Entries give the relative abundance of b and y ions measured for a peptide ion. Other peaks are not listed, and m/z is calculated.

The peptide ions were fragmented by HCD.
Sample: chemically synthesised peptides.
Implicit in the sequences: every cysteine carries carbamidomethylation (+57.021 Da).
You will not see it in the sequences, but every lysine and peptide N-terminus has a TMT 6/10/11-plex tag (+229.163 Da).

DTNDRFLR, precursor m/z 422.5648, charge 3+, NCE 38
```text
175.119/1.00 <y1>
288.203/0.40 <y2>
296.190/0.82 <y4 2+>
345.197/0.59 <b1>
353.703/0.12 <y5 2+>
410.725/0.12 <y6 2+>
416.212/0.63 <b5 2+>
435.271/0.79 <y3>
446.245/0.56 <b2>
461.249/0.86 <y7 2+>
489.746/0.19 <b6 2+>
560.288/0.20 <b3>
675.315/0.47 <b4>
```

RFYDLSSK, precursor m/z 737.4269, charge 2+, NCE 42
```text
376.276/0.74 <y1>
386.271/0.45 <b1>
463.308/0.28 <y2>
533.340/0.07 <b2>
550.340/0.26 <y3>
663.424/0.53 <y4>
696.403/0.09 <b3>
778.451/0.11 <y5>
811.430/1.00 <b4>
941.514/0.11 <y6>
1088.583/0.14 <y7>
1098.578/0.12 <b7>
```

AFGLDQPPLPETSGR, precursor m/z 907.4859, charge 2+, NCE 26
```text
175.119/0.04 <y1>
232.140/0.02 <y2>
301.207/0.24 <b1>
319.172/0.03 <y3>
420.220/0.13 <y4>
448.276/0.14 <b2>
477.256/0.01 <y9 2+>
505.297/0.06 <b3>
618.381/0.12 <b4>
646.315/0.23 <y6>
733.408/1.00 <b5>
759.400/0.01 <y7>
856.452/0.08 <y8>
861.467/0.53 <b6>
953.505/0.48 <y9>
958.520/0.05 <b7>
1081.564/0.55 <y10>
1168.656/0.15 <b9>
1196.591/0.08 <y11>
1309.675/0.02 <y12>
1366.696/0.07 <y13>
1513.765/0.08 <y14>
```

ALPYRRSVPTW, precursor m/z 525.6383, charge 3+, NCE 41
```text
205.097/0.46 <y1>
301.207/0.56 <b1>
306.145/0.34 <y2>
403.198/0.30 <y3>
414.291/1.00 <b2>
415.758/0.10 <b5 2+>
493.809/0.11 <b6 2+>
537.325/0.11 <b7 2+>
581.312/0.08 <y9 2+>
586.859/0.11 <b8 2+>
635.385/0.05 <b9 2+>
637.854/0.05 <y10 2+>
674.407/0.11 <b4>
685.909/0.05 <b10 2+>
745.399/0.03 <y6>
830.509/0.03 <b5>
```